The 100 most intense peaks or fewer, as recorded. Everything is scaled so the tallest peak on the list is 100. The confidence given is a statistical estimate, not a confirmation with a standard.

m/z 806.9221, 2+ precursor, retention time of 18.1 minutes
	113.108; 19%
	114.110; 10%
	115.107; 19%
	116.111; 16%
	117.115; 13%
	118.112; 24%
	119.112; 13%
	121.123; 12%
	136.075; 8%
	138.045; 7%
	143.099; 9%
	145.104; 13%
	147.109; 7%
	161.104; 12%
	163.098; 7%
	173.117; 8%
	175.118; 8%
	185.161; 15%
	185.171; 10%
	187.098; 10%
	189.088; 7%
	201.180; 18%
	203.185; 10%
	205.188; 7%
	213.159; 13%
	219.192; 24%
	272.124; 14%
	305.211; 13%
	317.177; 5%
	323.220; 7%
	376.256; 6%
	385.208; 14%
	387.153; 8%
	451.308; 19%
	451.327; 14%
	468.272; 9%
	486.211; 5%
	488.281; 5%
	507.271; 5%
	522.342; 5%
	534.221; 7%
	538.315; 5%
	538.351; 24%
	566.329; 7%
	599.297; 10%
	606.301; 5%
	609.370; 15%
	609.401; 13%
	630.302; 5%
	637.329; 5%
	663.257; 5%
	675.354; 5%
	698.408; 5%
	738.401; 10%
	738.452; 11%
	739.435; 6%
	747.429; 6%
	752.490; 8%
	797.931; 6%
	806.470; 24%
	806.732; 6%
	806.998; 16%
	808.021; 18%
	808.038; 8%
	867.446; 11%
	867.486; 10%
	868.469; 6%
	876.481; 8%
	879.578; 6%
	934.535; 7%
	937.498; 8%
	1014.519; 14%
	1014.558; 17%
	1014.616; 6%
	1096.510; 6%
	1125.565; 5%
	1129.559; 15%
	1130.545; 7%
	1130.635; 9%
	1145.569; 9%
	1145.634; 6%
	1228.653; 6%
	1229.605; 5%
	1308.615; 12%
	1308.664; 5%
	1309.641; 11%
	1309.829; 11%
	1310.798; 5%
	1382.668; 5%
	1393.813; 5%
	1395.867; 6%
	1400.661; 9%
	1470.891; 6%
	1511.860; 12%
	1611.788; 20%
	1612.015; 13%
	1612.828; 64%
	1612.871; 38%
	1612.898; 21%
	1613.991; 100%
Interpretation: LVGDVDFEEASK[iTRAQ8plex] (80%)
Neutral mass: 1611.830 Da
Fragment ions: [(538.351, "y2 +SK[iTRAQ8plex]"), (867.486, "y5 +EEA"), (1014.558, "y6 +F"), (1129.559, "y7 +D"), (1228.653, "y8 +V"), (1400.661, "y10 +GD"), (213.159, "b2 +LV"), (385.208, "b4 +GD"), (599.297, "b6 +VD"), (606.301, "y8-NH3 2+"), (1382.668, "y10-H2O"), (185.161, "a2"), (797.931, "parent-H2O 2+"), (1612.828, "parent"), (305.211, "cleaved tag"), (113.108, "reporter ion"), (114.110, "reporter ion"), (115.107, "reporter ion"), (116.111, "reporter ion"), (117.115, "reporter ion"), (118.112, "reporter ion"), (119.112, "reporter ion")]

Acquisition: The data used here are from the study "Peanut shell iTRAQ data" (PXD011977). This one is from Arachis hypogaea. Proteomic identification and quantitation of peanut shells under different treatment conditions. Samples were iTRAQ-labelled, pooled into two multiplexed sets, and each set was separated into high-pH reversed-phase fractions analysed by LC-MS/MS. Recorded for this sample: run type: fraction series; material: shell; extract: high-pH reversed-phase peptide fraction; itraq channels: mixed treatment conditions. Peptides were produced with trypsin as the protease. Data were collected on TripleTOF 5600.